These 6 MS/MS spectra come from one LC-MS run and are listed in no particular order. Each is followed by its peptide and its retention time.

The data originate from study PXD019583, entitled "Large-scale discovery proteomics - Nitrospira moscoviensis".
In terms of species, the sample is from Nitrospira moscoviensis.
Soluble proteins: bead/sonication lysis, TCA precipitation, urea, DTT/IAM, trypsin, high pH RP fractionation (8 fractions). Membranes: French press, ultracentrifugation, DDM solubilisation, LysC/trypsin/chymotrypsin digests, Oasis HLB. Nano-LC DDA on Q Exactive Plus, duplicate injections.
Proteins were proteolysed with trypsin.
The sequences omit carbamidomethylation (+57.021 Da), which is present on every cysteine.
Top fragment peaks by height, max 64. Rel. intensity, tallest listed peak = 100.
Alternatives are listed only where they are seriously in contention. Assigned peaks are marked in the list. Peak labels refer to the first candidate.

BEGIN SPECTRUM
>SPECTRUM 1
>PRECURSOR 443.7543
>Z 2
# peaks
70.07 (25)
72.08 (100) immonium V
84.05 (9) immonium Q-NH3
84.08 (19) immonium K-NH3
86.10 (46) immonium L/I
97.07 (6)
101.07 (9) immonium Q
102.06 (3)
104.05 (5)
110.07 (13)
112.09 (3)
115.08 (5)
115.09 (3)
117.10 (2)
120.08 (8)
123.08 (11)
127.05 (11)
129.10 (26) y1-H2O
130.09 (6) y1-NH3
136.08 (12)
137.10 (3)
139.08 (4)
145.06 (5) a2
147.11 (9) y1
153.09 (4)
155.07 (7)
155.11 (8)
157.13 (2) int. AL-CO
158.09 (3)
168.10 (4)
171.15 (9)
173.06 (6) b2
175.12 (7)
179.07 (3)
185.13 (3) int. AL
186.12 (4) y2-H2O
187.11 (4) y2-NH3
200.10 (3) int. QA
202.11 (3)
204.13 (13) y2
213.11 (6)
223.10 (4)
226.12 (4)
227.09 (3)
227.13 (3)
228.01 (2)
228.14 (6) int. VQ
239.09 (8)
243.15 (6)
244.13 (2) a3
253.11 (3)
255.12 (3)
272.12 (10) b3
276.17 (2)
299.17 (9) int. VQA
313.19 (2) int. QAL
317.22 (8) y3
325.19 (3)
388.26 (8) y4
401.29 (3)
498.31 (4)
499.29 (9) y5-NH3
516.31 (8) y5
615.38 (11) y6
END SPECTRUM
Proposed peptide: GDVVQALGK
ID confidence: secure
Other contenders: none
Elution time: 13.6 minutes

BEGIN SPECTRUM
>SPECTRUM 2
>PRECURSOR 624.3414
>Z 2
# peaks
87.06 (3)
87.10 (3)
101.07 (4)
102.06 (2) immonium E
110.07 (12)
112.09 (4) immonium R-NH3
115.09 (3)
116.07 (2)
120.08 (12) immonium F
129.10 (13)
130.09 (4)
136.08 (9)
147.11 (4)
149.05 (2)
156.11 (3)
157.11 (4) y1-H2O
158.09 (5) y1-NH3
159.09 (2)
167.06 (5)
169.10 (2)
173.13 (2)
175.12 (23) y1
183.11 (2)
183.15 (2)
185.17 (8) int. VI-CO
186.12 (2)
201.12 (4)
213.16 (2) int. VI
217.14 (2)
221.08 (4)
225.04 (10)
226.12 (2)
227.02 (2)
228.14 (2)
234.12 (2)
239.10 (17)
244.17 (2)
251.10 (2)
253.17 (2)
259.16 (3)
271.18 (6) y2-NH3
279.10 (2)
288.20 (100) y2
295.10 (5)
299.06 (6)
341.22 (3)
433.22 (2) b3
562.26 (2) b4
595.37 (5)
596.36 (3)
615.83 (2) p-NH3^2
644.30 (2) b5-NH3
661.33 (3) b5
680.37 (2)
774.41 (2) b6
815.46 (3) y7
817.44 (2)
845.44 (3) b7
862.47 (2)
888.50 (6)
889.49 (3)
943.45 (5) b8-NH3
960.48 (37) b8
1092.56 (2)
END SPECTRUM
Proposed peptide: RFEEVIADIR
ID confidence: secure
Other contenders: none
Elution time: 22.0 minutes

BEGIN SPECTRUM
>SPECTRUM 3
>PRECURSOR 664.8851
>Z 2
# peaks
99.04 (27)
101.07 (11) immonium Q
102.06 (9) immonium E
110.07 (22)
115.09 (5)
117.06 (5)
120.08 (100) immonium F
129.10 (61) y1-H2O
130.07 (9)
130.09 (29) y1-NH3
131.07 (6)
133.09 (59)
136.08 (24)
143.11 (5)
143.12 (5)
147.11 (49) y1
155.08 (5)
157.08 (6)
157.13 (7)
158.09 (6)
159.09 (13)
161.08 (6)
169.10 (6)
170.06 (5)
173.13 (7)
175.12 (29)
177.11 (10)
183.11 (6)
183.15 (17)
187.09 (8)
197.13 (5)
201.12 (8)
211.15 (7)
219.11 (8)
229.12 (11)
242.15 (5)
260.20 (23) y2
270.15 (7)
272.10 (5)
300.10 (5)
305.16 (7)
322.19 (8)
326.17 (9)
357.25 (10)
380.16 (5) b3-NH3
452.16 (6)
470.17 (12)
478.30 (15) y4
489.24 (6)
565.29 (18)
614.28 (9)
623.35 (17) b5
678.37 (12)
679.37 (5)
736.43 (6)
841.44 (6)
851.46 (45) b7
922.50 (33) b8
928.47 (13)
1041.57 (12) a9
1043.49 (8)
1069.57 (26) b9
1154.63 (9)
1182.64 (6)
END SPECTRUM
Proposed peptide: [Gln->pyro-Glu]-QRELILDAFLK
ID confidence: secure
Other contenders: none
Elution time: 36.9 minutes

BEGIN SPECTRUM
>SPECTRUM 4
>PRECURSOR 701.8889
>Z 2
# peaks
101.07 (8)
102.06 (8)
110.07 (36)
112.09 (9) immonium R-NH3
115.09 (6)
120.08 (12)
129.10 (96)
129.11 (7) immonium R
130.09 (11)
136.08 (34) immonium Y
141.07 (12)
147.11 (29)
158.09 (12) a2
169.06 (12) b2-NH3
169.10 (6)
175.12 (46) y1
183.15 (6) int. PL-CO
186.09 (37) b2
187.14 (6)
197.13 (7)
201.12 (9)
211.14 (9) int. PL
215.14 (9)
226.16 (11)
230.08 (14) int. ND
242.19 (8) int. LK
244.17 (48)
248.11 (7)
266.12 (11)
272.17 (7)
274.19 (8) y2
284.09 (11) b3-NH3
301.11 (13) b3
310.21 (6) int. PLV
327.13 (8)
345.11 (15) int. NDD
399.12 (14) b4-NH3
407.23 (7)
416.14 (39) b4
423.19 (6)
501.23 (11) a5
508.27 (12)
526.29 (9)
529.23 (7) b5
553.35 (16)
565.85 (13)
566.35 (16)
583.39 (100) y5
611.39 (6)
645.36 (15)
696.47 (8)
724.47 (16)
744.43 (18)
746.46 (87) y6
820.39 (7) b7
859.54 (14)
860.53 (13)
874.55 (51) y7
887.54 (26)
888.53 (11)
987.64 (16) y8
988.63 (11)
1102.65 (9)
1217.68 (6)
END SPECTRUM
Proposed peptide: ANDDLKYPLVVR
ID confidence: secure
Other contenders: none
Elution time: 20.2 minutes

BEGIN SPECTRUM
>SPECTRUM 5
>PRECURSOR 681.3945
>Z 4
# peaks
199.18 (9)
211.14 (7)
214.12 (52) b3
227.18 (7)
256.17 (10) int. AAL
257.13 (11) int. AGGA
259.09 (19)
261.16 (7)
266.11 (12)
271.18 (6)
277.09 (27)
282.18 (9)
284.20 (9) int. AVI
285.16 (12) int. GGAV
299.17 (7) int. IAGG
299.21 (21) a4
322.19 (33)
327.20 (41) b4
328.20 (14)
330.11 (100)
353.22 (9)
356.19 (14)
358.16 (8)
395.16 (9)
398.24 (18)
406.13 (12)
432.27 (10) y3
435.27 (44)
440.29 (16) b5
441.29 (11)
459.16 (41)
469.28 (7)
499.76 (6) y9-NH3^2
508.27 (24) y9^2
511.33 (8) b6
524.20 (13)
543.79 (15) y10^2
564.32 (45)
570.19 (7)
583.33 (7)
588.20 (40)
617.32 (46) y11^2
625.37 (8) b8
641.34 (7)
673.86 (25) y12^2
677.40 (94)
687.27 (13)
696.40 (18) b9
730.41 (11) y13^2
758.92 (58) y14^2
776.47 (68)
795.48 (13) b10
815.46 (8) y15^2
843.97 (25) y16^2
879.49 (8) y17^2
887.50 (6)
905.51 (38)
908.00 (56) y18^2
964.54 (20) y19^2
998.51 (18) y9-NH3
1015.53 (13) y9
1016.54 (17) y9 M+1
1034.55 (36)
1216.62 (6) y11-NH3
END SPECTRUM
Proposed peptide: AAALIAGGAVIGAGLGLLFAPQTGAETRR
ID confidence: secure
Other contenders: none
Elution time: 38.9 minutes

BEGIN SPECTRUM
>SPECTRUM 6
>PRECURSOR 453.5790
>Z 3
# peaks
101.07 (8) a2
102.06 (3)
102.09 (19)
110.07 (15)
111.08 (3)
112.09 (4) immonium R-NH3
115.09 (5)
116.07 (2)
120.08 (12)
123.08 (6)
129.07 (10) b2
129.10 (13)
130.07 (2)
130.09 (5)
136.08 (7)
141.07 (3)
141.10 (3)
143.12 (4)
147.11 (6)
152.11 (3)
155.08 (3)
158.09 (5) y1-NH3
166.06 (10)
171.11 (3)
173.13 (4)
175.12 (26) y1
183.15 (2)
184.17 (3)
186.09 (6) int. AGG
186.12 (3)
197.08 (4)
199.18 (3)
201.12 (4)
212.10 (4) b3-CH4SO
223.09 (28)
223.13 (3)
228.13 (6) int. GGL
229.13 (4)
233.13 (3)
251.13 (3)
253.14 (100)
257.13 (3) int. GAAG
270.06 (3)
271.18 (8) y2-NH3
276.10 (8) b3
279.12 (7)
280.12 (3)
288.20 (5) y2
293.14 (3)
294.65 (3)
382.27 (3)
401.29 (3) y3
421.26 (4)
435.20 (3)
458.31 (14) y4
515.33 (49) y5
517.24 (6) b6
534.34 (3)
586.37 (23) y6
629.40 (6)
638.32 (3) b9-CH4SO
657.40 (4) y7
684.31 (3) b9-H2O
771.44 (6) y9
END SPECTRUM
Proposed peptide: GAM[Oxidation]IGAAGGAAGGLLR
ID confidence: secure
Other contenders: none
Elution time: 20.8 minutes